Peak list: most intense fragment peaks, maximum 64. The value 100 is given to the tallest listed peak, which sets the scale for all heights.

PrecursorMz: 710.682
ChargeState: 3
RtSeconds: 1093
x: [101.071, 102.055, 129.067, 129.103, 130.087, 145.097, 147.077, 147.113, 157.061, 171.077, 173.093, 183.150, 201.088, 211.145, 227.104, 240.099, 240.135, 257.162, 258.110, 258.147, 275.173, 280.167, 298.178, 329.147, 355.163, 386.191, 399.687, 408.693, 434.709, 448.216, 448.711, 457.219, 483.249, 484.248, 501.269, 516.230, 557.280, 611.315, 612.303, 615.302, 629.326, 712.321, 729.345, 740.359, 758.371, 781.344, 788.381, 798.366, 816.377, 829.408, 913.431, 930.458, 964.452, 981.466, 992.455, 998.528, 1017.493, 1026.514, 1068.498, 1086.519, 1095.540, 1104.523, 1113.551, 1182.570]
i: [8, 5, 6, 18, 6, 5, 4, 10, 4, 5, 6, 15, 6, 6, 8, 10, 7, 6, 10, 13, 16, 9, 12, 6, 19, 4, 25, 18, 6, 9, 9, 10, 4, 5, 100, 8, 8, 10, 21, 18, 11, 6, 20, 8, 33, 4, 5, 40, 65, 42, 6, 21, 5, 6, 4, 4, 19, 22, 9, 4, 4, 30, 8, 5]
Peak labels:
101.071,imm Q
102.055,imm E
129.103,y1-H2O
130.087,y1-NH3
145.097,int. TA-CO
147.113,y1
173.093,int. TA
183.150,int. PL-CO
201.088,int. AE
211.145,int. PL
227.104,int. PE
240.099,int. EQ-H2O
240.135,b2-H2O
257.162,y2-H2O
258.110,int. EQ
258.147,b2
275.173,y2
280.167,int. SPL-H2O
298.178,int. SPL
329.147,int. AEQ
355.163,int. EQP
399.687,b7-H2O++
408.693,b7++
448.216,b8-H2O++
457.219,b8++
484.248,y4-NH3
501.269,y4
516.230,b4
557.280,b10++
611.315,y5-H2O
612.303,y5-NH3
615.302,b5
629.326,y5
712.321,b6-NH3
729.345,b6
740.359,y6-H2O
758.371,y6
788.381,a7
798.366,b7-H2O
816.377,b7
829.408,y7
913.431,b8
930.458,y8
1017.493,y9
1026.514,b9
1086.519,y10-H2O
1095.540,b10-H2O
1104.523,y10
1113.551,b10
1182.570,b11-H2O
Potential peptides:
  KEEEVNSPLSSTAEQPEQK (confidence 99%)
Molecular formula: C88H144N24O37; Theoretical neutral mass: 2129.0124 Da; Bond coverage: 15 of 18; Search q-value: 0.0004; Residues the ladder does not order: K1-E2, P16-E17

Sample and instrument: The sample was obtained from Saccharomyces cerevisiae. The proteins underwent trypsin digestion. Fragmentation = HCD.